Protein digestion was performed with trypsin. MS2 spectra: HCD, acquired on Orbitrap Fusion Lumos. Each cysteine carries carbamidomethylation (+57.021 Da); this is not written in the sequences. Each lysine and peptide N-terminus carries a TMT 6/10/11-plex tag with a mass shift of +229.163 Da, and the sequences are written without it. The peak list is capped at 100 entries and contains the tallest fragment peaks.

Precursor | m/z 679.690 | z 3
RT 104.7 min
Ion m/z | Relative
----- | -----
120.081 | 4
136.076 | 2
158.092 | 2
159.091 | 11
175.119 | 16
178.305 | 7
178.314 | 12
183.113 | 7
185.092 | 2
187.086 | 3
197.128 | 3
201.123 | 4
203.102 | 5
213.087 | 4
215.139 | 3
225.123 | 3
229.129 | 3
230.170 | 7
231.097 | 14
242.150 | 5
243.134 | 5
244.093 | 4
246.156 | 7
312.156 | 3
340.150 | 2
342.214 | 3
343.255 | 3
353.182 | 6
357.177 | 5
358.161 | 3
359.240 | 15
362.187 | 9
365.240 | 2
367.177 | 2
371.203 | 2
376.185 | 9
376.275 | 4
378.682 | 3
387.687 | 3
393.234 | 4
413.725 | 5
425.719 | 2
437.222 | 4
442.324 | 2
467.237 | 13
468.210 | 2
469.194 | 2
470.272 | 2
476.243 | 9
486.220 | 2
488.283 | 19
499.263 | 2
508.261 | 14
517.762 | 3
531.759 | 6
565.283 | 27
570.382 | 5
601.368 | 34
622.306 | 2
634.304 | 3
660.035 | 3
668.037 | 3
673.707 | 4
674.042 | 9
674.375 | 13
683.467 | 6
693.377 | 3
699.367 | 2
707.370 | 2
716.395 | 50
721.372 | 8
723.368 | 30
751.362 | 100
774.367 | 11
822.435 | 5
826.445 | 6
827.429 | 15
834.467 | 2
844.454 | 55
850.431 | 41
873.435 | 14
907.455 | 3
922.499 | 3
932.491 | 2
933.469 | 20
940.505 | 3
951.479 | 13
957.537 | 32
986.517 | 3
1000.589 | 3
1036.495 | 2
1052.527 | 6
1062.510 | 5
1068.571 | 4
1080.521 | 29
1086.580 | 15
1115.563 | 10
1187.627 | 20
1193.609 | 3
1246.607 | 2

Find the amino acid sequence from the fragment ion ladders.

Precursor at m/z 679.690 and 3+, hence neutral mass 2036.048 Da.

Starting from water plus a proton (19.018), the y series reads from the C-terminus:
y1 175.119: +156.101 = R
y2 246.156: +71.037 = A
y3 359.240: +113.084 = L/I
y4 488.283: +129.043 = E
y5 601.368: +113.085 = L/I
y6 716.395: +115.027 = D
y7 844.454: +128.059 = Q
y8 957.537: +113.083 = L/I
y9 1086.580: +129.043 = E
y10 1187.627: +101.047 = T
From the last y ion to the whole peptide (MH+): 849.43 = an unresolved gap

b series, read from the N-terminus, starting from a proton (1.007):
b1 393.234: +392.227 = Y with the terminal +229.16
b2 508.261: +115.027 = tentatively D
b3 565.283: +57.022 = G
b4 751.362: +186.079 = W
b5 850.431: +99.069 = V
b6 951.479: +101.048 = T
b7 1080.521: +129.042 = E
b8 1193.609: +113.088 = L/I

Result: Y[gap 115.027]GWVTELQDLELAR, incomplete where a mass is shown. Mass does not tell L from I, so L stands for either.

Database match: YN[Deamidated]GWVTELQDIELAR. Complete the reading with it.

N[Deamidated] accounts for the 115.027 gap (calc. 115.027).
Peptide mass: 2036.042 Da (calculated).

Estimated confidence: confident, 99%
Labelled peaks:
136.076	imm Y
158.092	y1-NH3
159.091	imm W
175.119	y1
183.113	int VT-H2O
201.123	int VT
203.102	int TE-CO
213.087	int TE-H2O
215.139	int EL-CO
225.123	int EL-H2O
229.129	y2-NH3
230.170	tag ion
231.097	int TE
242.150	int LQ
243.134	int EL
244.093	int QD
246.156	y2
340.150	int DIE-H2O
342.214	y3-NH3
357.177	int LQD
358.161	int DIE
359.240	y3
365.240	a1
393.234	b1
413.725	y7-H2O 2+
470.272	y4-H2O
486.220	int ELQD
488.283	y4
508.261	b2
565.283	b3
601.368	y5
699.367	y6-NH3
716.395	y6
723.368	a4
751.362	b4
822.435	a5
826.445	y7-H2O
827.429	y7-NH3
844.454	y7
850.431	b5
933.469	b6-H2O
940.505	y8-NH3
951.479	b6
957.537	y8
1052.527	a7
1062.510	b7-H2O
1068.571	y9-H2O
1080.521	b7
1086.580	y9
1187.627	y10
1193.609	b8